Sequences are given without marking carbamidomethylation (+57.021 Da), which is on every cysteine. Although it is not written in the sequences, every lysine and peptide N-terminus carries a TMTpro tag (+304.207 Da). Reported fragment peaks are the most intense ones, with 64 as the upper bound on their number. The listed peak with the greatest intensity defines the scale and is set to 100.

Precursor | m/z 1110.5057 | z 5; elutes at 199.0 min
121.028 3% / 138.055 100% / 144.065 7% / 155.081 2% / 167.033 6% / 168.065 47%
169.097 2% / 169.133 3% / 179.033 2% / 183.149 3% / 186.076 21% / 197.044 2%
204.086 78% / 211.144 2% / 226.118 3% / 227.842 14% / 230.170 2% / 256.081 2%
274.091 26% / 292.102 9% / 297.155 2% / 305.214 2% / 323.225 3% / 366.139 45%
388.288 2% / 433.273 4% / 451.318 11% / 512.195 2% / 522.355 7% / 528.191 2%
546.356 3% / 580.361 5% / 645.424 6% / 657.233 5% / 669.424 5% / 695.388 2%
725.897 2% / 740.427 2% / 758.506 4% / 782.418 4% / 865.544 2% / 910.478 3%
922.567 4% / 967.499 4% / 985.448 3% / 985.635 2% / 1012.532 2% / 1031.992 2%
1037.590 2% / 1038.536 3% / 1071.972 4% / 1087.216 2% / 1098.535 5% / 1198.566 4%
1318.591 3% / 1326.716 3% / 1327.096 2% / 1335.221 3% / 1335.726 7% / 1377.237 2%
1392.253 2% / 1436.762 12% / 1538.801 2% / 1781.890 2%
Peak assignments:
451.318,y1 +K
580.361,y2 +E
695.388,y3 +D
782.418,y4 +S
910.478,y6 +GA
967.499,y7 +G
1038.536,y8 +A
1198.566,y9 +C
433.273,b1 +Q
546.356,b2 +L
645.424,b3 +V
758.506,b4 +L
985.635,b6 +NL
138.055,HexNAc fragment oxonium
144.065,HexNAc fragment oxonium
168.065,HexNAc-2H2O oxonium
186.076,HexNAc-H2O oxonium
204.086,HexNAc oxonium
274.091,NeuAc-H2O oxonium
292.102,NeuAc oxonium
366.139,HexHexNAc oxonium
512.195,HexHexNAcFuc oxonium
528.191,Hex2HexNAc oxonium
657.233,HexHexNAcNeuAc oxonium
1335.221,Y0++
1436.762,Y1++
305.214,tag ion
1335.726,Y0++ iso1
Leading candidate: QLVLN(HexNAc5Hex7Fuc1NeuAc2)LTGNTLCAGGASDEK via the M+1 peak [strong, 90%]
PTMs: an N-glycan of composition HexNAc5Hex7Fuc1NeuAc2 on N5 | Molecular formula: C211[13C]14H374N34[15N]4O118S | Calculated monoisotopic mass: 5546.4505 Da | Explained intensity: 79% | Cleavages seen: 13 of 19 | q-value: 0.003 | Organism: Homo sapiens

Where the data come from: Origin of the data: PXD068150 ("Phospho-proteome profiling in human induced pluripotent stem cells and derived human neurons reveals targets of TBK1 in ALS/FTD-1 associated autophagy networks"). The sample is from Homo sapiens. Experimental condition: method: TMTpro 18-plex, Orbitrap HCD MS2. Digestion of the proteins employed trypsin. Fragmentation | HCD.